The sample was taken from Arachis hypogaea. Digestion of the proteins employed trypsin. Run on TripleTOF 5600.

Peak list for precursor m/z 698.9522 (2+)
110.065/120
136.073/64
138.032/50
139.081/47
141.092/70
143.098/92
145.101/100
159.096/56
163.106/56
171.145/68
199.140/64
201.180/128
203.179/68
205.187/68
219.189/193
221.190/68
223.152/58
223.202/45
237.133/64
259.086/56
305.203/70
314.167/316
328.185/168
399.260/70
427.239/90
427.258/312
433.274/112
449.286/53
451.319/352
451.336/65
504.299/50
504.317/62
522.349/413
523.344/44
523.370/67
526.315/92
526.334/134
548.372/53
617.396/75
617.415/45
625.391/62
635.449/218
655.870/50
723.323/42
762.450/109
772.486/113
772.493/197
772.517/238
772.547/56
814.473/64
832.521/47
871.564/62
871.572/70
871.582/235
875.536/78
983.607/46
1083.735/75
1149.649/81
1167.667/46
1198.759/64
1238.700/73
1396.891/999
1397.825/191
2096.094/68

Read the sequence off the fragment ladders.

The precursor has m/z 698.9522 and charge 2+, which gives a neutral mass of 1395.890 Da.

With water plus a proton (19.018) as the starting point, the y ladder from the C-terminus reads:
y1 451.319: +432.301 = K(+304.21)
y2 522.349: +71.030 = A
y3 635.449: +113.100 = L/I
y4 772.493: +137.044 = H
y5 871.564: +99.071 = V
y7 1083.735: +212.171 = a gap (could be L/I + V, in either order)
y8 1198.759: +115.024 = D
From the last y ion to the intact peptide (MH+): 198.14 = perhaps V + V

b ions, from the N-terminus, starting at a proton (1.007):
b2 199.140: +198.133 = perhaps V + V
b3 314.167: +115.027 = D
b4 427.258: +113.091 = L/I
b5 526.315: +99.057 = V
b6 625.391: +99.076 = V
b7 762.450: +137.059 = H
b8 875.536: +113.086 = L/I
MH+ less water exceeds the last b ion by 503.35, corresponding to a gap (could be A + K(+304.21), in either order)

These steps get as far as <198.133>DLVVHLAK[+304.2054], leaving the gaps open. Mass does not tell L from I, so L stands for either.

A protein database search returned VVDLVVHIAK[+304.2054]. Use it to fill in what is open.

198.133 = VV (calculated 198.137)
Whole peptide: calculated 1395.876 Da, measured 1395.890.

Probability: 99%
Marked peaks: b2 199.14, b3 314.17, internal VDL 328.19, a4 399.26, b4 427.26, internal LVVH 449.29, y1 451.32, y2 522.35, b5 526.32, b6 625.39, y3 635.45, b7 762.45, y4 772.49, y5 871.56, b8 875.54, y7 1083.74, y8 1198.76